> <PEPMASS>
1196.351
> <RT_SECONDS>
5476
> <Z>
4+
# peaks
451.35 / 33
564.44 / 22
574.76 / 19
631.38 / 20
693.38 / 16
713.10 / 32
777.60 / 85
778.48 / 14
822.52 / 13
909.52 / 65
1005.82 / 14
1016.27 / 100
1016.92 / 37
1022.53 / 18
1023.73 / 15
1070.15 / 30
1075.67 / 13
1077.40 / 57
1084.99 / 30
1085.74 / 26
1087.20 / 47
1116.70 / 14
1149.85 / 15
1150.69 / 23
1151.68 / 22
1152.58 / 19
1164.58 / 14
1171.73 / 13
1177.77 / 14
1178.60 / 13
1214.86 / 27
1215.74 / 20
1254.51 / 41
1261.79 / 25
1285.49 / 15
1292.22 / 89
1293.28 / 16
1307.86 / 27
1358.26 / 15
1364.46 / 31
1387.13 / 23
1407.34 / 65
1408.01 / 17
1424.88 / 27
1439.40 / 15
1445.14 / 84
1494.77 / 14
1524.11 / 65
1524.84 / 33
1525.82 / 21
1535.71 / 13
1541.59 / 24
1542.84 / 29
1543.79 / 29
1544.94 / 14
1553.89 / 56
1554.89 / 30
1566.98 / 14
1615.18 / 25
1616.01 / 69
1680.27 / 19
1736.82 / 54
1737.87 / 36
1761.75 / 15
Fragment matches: 451.35 y1 | 564.44 y2 | 693.38 y3 | 822.52 y4 | 909.52 y5 | 1022.53 y6 | 1151.68 y7 | 1524.84 y10 | 1736.82 y12 | 1387.13 y17(2+) | 1566.98 y20(2+) | 1615.18 y21(2+) | 1077.40 y21(3+) | 1680.27 y22(2+) | 1761.75 y23(2+) | 1261.79 b8 | 631.38 b8(2+) | 1424.88 b9 | 713.10 b9(2+) | 1553.89 b10 | 777.60 b10(2+) | 1070.15 b15(2+) | 1214.86 b17(2+) | 1307.86 b18(2+) | 1524.11 b19(2+) | 1016.27 b19(3+) | 1087.20 b21(3+) | 1254.51 b25(3+) | 1292.22 b26(3+) | 1407.34 b29(3+) | 1152.58 y7 13C | 1525.82 y10 13C | 1554.89 b10 13C | 1737.87 y12 13C
Plausible peptides:
  [TMTpro]-RFEIINAIYEPTEEEC[Carbamidomethyl]EWK[TMTpro]PDEEDEISEELK[TMTpro]: almost certain, 99%
Mods: a TMTpro tag on the N-terminus, carbamidomethylation on C16, a TMTpro tag on K19 and a TMTpro tag on K31; Calculated monoisotopic mass: 4781.3727 Da; Protein match: Nucleosome assembly protein 1-like 1 (NAP1L1, P55209); Species: Homo sapiens; Residues the ladder does not order: R1-I8, T12-E14, C16-E17, P20-D21, E22-D24

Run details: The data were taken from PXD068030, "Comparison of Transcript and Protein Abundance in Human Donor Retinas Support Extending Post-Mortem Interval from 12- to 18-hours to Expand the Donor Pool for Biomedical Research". Sample species: Homo sapiens. The sample: material: retina (macular punch inferior to fovea); mixed in multiplex: post-mortem interval 12 h and 18 h, 7 donors; fraction: high pH fraction 23% acetonitrile. The digesting enzyme was trypsin. The measurements used Orbitrap Eclipse as the mass spectrometer and CID for fragmentation. Fragment tolerance: 0.5 m/z.